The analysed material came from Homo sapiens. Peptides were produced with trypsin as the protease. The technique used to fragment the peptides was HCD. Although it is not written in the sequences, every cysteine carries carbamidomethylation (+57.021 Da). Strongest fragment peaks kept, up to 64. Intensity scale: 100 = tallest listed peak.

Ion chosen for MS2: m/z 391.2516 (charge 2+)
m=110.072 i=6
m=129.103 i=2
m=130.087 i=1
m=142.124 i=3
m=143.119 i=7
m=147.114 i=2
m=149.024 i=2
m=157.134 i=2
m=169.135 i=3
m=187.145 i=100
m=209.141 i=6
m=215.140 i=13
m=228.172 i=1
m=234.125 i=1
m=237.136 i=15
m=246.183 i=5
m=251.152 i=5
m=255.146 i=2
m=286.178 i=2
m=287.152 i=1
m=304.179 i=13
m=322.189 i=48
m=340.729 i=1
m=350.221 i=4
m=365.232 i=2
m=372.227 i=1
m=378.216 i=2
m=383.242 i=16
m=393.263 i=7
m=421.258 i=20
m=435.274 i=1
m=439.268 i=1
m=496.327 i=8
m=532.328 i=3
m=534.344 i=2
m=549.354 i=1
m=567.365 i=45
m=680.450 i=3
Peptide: TLAIHVK (very strong, 99%)
Formula: C36H64N10O9
Theoretical neutral mass: 780.4858 Da
Precursor mass error: +3.7 ppm
Share of listed intensity explained: 86%
Backbone bonds with an ion: 6 of 6
Source protein: Leucine-rich repeat transmembrane protein FLRT1 (FLRT1, Q9NZU1)
Residues: 438-444
Order taken from the database: none
Assigned peaks: 147.11 [y1] | 246.18 [y2] | 383.24 [y3] | 496.33 [y4] | 567.37 [y5] | 680.45 [y6] | 340.73 [y6²⁺] | 215.14 [b2] | 286.18 [b3] | 129.10 [y1-H2O] | 130.09 [y1-NH3] | 228.17 [y2-H2O] | 365.23 [y3-H2O] | 187.15 [a2] | 209.14 [int(HV-CO)] | 237.14 [int(HV)] | 251.15 [int(IH)] | 322.19 [int(AIH)] | 350.22 [int(IHV)] | 421.26 [int(AIHV)] | 435.27 [int(LAIH)] | 110.07 [Imm-H]